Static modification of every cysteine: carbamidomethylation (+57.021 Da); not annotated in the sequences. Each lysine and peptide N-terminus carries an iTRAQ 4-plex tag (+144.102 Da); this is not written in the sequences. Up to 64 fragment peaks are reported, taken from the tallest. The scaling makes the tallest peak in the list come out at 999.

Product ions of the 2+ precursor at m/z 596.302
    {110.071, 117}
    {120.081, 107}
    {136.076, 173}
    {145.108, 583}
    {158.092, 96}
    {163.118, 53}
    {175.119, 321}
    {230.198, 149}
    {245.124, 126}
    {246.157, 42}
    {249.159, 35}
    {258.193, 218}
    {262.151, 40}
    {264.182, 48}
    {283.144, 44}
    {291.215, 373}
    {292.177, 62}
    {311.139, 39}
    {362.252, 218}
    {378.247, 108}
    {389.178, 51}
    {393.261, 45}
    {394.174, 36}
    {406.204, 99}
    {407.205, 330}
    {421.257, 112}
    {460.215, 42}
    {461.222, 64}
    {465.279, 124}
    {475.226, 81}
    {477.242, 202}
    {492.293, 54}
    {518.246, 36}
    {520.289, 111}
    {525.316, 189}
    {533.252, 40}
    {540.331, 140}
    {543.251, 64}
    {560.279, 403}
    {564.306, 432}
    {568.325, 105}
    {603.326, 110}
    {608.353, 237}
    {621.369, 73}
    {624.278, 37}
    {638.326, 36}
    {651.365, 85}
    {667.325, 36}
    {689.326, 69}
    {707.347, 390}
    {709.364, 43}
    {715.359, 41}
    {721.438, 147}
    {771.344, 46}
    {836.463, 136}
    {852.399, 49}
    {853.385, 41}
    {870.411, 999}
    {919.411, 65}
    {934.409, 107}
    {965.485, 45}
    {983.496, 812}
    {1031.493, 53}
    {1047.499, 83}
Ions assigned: y1 (175.119) | y2 (262.151) | y4 (406.204) | y5 (477.242) | y6 (624.278) | y7 (771.344) | y8 (934.409) | b1 (258.193) | b2 (421.257) | b3 (568.325) | b4 (715.359) | y1-NH3 (158.092) | y2-NH3 (245.124) | y4-NH3 (389.178) | y5-NH3 (460.215) | y6-CH4SO (560.279) | y7-CH4SO (707.347) | y8-CH4SO (870.411) | b4-CH4SO (651.365) | a1 (230.198) | a2 (393.261) | a3 (540.331) | parent-CH4SO^2 (564.306) | imm(F) (120.081) | imm(Y) (136.076) | whole tag (145.108)
Candidate peptides: {"IYFM[+15.9949]AGSSR": "high"}
Modifications: oxidation on M4
Intensity explained: 54%
Bond coverage: 7 of 8
From protein: Endoplasmin (Hsp90b1, P08113)
Precursor neutral mass: 1190.589 Da
Order taken from the database: G6-S7

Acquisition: The sample was prepared from Mus musculus. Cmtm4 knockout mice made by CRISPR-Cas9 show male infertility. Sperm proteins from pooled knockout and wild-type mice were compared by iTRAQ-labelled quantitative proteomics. For digestion, trypsin was used. Instrument = Q Exactive.